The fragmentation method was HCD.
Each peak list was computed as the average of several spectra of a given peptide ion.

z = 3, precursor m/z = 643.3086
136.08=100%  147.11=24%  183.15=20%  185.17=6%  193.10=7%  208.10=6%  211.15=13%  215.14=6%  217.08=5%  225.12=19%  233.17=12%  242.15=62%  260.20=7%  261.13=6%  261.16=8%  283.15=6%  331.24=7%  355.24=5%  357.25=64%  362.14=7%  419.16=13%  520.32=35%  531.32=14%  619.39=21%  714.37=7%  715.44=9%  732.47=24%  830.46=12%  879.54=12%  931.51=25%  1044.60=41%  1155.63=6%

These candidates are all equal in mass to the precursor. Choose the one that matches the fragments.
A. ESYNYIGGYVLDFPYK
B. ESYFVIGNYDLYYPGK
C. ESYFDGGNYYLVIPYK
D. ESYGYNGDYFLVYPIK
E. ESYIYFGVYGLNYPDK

Choice D, ESYGYNGDYFLVYPIK. b and y ions with a match: 2 for A, 2 for B, 5 for C, 8 for D and 2 for E.

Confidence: 99%
Fragment matches: immonium Y 136.08; y1 147.11; internal PI-CO 183.15; internal PI 211.15; b2 217.08; internal FL-CO 233.17; y2 260.20; internal YP 261.13; internal FL 261.16; y3 357.25; b3-H2O 362.14; b4-H2O 419.16; y4 520.32; y5 619.39; y6-NH3 715.44; y6 732.47; y7 879.54